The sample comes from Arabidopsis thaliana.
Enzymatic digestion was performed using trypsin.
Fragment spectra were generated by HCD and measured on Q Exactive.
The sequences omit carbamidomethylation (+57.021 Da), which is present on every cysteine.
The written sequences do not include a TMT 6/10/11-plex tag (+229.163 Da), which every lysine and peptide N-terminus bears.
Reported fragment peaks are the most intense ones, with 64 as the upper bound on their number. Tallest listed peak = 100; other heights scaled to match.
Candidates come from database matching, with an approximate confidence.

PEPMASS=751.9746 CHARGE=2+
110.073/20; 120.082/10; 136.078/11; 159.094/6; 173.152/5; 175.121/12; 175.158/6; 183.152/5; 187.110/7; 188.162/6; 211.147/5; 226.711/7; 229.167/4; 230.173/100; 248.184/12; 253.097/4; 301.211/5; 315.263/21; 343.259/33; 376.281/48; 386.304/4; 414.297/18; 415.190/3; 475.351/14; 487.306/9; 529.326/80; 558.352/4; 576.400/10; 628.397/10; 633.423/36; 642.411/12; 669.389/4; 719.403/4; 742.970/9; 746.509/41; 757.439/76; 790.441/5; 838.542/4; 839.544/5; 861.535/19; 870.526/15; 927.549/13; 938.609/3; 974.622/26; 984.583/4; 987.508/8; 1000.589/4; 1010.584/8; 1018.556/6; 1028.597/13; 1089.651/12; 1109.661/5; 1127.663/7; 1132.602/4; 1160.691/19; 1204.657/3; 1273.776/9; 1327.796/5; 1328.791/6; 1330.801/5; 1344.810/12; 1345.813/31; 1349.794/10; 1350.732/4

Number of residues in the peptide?
It contains 10 residues.

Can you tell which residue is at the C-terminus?
K = lysine.

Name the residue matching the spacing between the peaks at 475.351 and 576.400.
Delta = 101.049; match: threonine (T) (residue mass 101.048).

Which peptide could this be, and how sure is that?
1. LADIDIGTVK (very strong, 99%)

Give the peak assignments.
230.173 whole tag
315.263 a1
343.259 b1
376.281 y1
386.304 a2
414.297 b2
415.190 int ADID
475.351 y2
529.326 b3
576.400 y3
633.423 y4
642.411 b4
742.970 parent-H2O^2
746.509 y5
757.439 b5
861.535 y6
870.526 b6
927.549 b7
974.622 y7
1000.589 a8
1010.584 b8-H2O
1028.597 b8
1089.651 y8
1109.661 b9-H2O
1127.663 b9
1160.691 y9

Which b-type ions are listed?
b1, b2, b3, b4, b5, b6, b7, b8 and b9.